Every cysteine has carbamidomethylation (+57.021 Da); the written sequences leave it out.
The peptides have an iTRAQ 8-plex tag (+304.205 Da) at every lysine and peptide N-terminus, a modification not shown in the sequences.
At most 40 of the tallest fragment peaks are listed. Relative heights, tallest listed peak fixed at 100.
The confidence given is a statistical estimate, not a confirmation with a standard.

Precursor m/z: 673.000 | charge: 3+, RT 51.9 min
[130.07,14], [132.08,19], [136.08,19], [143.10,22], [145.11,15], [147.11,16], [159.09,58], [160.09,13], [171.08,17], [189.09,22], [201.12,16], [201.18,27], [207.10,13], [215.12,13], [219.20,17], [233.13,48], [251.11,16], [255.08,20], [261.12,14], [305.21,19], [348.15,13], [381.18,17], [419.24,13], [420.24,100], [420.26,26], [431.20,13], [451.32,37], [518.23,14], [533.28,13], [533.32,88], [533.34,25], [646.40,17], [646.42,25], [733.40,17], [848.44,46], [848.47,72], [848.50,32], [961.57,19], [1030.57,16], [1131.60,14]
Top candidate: DLLSDISTWQSPYST (good)
PTMs: only the fixed ones
Formula: C83[13C]7H137N20[15N]O31
Monoisotopic mass: 2015.9995 Da
Bond coverage: 5 of 14
Precursor neutral mass: 2015.978 Da
Peaks accounted for: b(1)+ = 420.24, b(2)+ = 533.32, b(5)+ = 848.47, immonium W = 159.09, int. PY-CO = 233.13, immonium Y = 136.08, tag ion = 305.21, b(3)+ = 646.40, b(7)-H2O+ = 1030.57, int. LS = 201.12, b(8)-H2O+ = 1131.60, int. PY = 261.12, y(2)+ = 207.10, int. SPY = 348.15

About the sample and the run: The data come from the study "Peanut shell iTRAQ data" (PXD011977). Organism of origin: Arachis hypogaea. Conditions of this sample: run type: fraction series; material: shell; extract: high-pH reversed-phase peptide fraction; itraq channels: mixed treatment conditions. Proteolytic enzyme: trypsin. Instrument = TripleTOF 5600.